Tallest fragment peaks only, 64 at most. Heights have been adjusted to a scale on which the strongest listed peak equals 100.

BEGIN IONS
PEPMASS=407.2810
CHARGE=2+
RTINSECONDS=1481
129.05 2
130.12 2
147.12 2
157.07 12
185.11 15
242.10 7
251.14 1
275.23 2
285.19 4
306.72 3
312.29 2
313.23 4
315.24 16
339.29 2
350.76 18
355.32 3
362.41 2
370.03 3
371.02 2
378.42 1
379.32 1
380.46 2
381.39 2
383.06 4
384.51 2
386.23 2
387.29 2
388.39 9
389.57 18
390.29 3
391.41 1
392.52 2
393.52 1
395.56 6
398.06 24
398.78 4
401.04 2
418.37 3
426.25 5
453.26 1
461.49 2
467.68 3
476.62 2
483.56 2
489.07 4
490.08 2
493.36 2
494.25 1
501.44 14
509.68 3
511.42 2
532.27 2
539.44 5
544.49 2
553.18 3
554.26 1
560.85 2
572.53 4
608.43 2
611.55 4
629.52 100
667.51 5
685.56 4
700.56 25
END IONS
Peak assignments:
* 147.12 = y1
* 275.23 = y2
* 388.39 = y3
* 501.44 = y4
* 572.53 = y5
* 629.52 = y6
* 315.24 = y6²⁺
* 700.56 = y7
* 350.76 = y7²⁺
* 185.11 = b2
* 313.23 = b4
* 426.25 = b5
* 539.44 = b6
* 667.51 = b7
* 157.07 = a2
Interpretation: LAGAILKK
Assignment confidence: secure, 99%
Modified residues: none
Formula: C38H72N10O9
Calculated mass: 812.5484 Da
Precursor mass error: -1.1 ppm
Share of listed intensity explained: 60%
Cleavages seen: 7 of 7
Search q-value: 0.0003
Precursor neutral mass: 812.547 Da
Residues the ladder does not order: none

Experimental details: This one is from Staphylococcus aureus subsp. aureus str. Newman. Cleavage enzyme: trypsin. MS/MS fragmentation: CID. The fragment scans are low resolution (about ±0.5 m/z).